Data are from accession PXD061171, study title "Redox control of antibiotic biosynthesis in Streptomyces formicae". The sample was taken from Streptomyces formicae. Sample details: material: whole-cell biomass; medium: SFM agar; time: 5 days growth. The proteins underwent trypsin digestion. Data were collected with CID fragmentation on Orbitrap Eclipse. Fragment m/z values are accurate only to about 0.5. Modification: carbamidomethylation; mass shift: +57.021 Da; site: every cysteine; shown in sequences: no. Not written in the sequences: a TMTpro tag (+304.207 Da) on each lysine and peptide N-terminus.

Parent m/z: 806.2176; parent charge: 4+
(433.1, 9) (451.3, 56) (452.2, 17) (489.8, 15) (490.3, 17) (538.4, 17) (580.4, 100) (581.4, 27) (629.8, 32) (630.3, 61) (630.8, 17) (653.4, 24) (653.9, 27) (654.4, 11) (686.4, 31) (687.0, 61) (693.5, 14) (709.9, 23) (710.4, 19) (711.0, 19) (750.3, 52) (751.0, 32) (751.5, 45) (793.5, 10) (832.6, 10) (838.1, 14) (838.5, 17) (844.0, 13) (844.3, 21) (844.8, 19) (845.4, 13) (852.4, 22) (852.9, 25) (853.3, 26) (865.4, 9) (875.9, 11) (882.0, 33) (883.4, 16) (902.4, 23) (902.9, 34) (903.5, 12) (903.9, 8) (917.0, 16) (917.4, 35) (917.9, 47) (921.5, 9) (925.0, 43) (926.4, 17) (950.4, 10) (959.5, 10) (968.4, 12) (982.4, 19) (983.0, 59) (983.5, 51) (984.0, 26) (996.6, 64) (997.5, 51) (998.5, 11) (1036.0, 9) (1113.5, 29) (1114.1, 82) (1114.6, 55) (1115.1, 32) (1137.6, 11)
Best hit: FATASTLPIVLDSTELPVLQAGLEK (0.99)
PTMs: only the fixed ones; Calculated monoisotopic mass: 3220.8456 Da; Mass error: -1.3 ppm; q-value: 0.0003; From protein: Methionine synthase (KY5_1460c, A0A291Q4M2); Residues: 429-453; Species: Streptomyces formicae; Neutral mass: 3220.841 Da
Matched peaks:
y1: 451.3
y2: 580.4
y2 iso1: 581.4
y10^2: 686.4
y3: 693.5
y11^2: 751.0
b6: 883.4
y14^2: 902.9
b15-18^2: 917.0
b16^2: 983.0
b7: 996.6
b7 iso1: 997.5
y18^2: 1114.1